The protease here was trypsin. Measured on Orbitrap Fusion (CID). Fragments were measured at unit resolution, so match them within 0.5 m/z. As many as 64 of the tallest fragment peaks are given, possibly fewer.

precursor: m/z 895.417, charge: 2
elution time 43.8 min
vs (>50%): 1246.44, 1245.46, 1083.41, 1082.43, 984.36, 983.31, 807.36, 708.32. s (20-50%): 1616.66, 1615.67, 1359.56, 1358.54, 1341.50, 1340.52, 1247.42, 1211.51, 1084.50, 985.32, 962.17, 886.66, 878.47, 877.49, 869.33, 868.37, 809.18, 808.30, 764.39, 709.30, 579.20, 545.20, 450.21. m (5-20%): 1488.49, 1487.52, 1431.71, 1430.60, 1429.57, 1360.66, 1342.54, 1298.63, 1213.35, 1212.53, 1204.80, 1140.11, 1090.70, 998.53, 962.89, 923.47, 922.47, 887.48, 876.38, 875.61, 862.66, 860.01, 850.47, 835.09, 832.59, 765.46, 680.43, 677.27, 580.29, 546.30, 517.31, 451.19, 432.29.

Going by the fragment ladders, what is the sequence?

Precursor (2+) at m/z 895.417: neutral mass 1788.819 Da.

With water plus a proton (19.018) as the starting point, the y ladder from the C-terminus reads:
y(n) 450.21: +431.19 = residues left unassigned
y(n) 579.20: +128.99 = E
y(n) 868.37: +289.17 = a gap that could be C(+57.02) + E
y(n) 983.31: +114.94 = D
y(n) 1082.43: +99.12 = V
y(n) 1245.46: +163.03 = Y
y(n) 1358.54: +113.08 = L/I
y(n) 1429.57: +71.03 = A
Intact peptide (MH+) less the final y ion: 360.26 = residues left unassigned

Reading from the N-terminal end, the b series starts at a proton (1.007):
b(n) 545.20: +544.19 = residues left unassigned
b(n) 807.36: +262.16 = a gap that could be D + F, or D + M(+15.99), or M + M, or V + Y
b(n) 922.47: +115.11 = D
b(n) 1211.51: +289.04 = a gap that could be C(+57.02) + E
b(n) 1340.52: +129.01 = E
b(n) 1487.52: +147.00 = F
b(n) 1615.67: +128.15 = K/Q
Last b ion to whole peptide (MH+, less water): 156.15 = R

Combined: [360.26]ALYVD[289.04]EF(K/Q)R. These steps give only the mass of each gap. L = Leu or Ile.

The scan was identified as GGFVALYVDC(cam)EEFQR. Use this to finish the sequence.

360.26 Da is GGFV, whose residues add up to 360.180.
289.04 Da is C(cam)E, whose residues add up to 289.073.
The whole peptide comes to 1788.814 Da, against 1788.819 measured.

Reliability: near certain
Ion assignments: 450.21 (y3), 579.20 (y4), 868.37 (y6), 983.31 (y7), 1082.43 (y8), 1245.46 (y9), 1358.54 (y10), 1429.57 (y11), 545.20 (b6), 807.36 (b8), 922.47 (b9), 1211.51 (b11), 1340.52 (b12), 1487.52 (b13), 1615.67 (b14), 517.31 (a6), 708.32 (y5 or b7), 451.19 (y3 13C), 546.30 (b6 13C), 580.29 (y4 13C), 808.30 (b8 13C), 869.33 (y6 13C), 923.47 (b9 13C), 984.36 (y7 13C), 1083.41 (y8 13C), 1212.53 (b11 13C), 1246.44 (y9 13C), 1341.50 (b12 13C), 1430.60 (y11 13C), 1488.49 (b13 13C), 1616.66 (b14 13C)